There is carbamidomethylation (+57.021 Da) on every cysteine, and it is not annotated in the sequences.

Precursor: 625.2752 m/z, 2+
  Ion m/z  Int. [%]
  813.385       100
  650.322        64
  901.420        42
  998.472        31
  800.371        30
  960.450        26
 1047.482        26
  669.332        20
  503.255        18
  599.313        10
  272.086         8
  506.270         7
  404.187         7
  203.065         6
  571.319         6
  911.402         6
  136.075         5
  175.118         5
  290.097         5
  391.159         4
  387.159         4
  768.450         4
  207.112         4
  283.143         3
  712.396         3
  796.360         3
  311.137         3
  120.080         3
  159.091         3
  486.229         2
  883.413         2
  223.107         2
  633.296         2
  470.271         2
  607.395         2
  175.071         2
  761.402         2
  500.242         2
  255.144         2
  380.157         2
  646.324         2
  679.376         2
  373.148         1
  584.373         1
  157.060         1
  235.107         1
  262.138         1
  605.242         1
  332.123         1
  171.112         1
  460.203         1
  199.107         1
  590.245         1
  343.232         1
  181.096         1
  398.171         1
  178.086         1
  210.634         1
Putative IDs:
* SDSFYFVNDR 99%
PTMs: none | Molecular formula: C56H76N14O19 | Calculated monoisotopic mass: 1248.5411 Da | Explained intensity: 60% | Cleavages seen: 7 of 9 | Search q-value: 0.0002 | Source protein: GMP phosphodiesterase delta subunit domain-containing protein (PPAR00522_LOCUS244, A0A7S0UIK8) | Location: 165-174 | Precursor neutral mass: 1248.536 Da | Stretches of unproven order: S1-D2, N8-D9
Annotated peaks: 175.118 [y1] | 404.187 [y3] | 503.255 [y4] | 650.322 [y5] | 813.385 [y6] | 960.450 [y7] | 1047.482 [y8] | 203.065 [b2] | 290.097 [b3] | 387.159 [y3-NH3] | 486.229 [y4-NH3] | 633.296 [y5-NH3] | 796.360 [y6-NH3] | 272.086 [b3-H2O] | 175.071 [a2] | 207.112 [internal SF-CO] | 235.107 [internal SF] | 283.143 [internal FY-CO] | 311.137 [internal FY] | 380.157 [internal SFY-H2O] | 398.171 [internal SFY] | 120.080 [immonium F] | 136.075 [immonium Y]

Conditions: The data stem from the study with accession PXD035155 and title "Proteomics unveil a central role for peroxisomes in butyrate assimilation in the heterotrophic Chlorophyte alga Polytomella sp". Taxonomy: Polytomella sp. SAG 198.80. Sample details: strain: SAG 198.80; material: cells; medium: HBP medium with butyrate (1 gC/L); time: exponential growth phase. The protease used was trypsin. Tandem mass spectra were obtained on Q Exactive HF.